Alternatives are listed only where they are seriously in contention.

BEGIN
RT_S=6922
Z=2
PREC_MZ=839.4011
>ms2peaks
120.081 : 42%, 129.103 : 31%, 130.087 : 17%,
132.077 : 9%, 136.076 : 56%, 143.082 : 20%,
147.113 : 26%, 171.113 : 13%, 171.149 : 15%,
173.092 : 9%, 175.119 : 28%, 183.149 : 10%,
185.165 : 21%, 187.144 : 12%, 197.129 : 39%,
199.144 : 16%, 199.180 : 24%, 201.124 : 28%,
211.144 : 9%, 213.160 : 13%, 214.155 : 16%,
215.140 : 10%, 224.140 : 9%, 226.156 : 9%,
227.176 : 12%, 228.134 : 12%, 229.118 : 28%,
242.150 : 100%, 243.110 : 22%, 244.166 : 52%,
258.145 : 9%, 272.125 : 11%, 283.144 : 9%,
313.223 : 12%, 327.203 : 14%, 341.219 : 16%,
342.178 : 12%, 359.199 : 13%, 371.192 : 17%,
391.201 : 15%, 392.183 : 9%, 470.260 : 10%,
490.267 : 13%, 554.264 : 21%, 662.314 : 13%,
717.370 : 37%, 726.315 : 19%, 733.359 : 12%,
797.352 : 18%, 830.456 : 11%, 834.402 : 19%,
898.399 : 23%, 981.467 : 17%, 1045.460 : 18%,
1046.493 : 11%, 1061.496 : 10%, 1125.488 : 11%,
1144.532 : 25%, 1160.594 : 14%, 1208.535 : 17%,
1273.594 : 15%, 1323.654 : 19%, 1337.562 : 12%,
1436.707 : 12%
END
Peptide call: AAVVEYFTAGDYM[Oxidation]PK (confidence 99%)
PTMs: oxidation on M13; Elemental formula: C77H112N16O24S; Calculated mass: 1676.7756 Da; Explained intensity: 64%; Backbone bonds with an ion: 12 of 14; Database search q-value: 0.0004; From protein: Solute carrier family 12 member 9 (CELE_T04B8.5, O44846); Taxon: Caenorhabditis elegans
Peak annotations: 147.113 is y1 | 244.166 is y2 | 391.201 is y3 | 554.264 is y4 | 726.315 is y6 | 797.352 is y7 | 898.399 is y8 | 1045.460 is y9 | 1208.535 is y10 | 1337.562 is y11 | 143.082 is b2 | 242.150 is b3 | 341.219 is b4 | 470.260 is b5 | 129.103 is y1-H2O | 130.087 is y1-NH3 | 226.156 is y2-H2O | 327.203 is y3-CH4SO | 490.267 is y4-CH4SO | 662.314 is y6-CH4SO | 834.402 is y8-CH4SO | 981.467 is y9-CH4SO | 1144.532 is y10-CH4SO | 224.140 is b3-H2O | 214.155 is a3 | 313.223 is a4 | 171.113 is internal AV | 171.149 is internal VV-CO | 173.092 is internal TA | 199.144 is internal VV | 201.124 is internal VE-CO | 229.118 is internal VE | 392.183 is internal VEY | 120.081 is imm F | 136.076 is imm Y

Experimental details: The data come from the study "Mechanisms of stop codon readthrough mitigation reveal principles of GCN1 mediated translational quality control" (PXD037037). Organisms in this study: Caenorhabditis elegans and Homo sapiens. The enzyme used for digestion was trypsin. Setup: Q Exactive HF, HCD.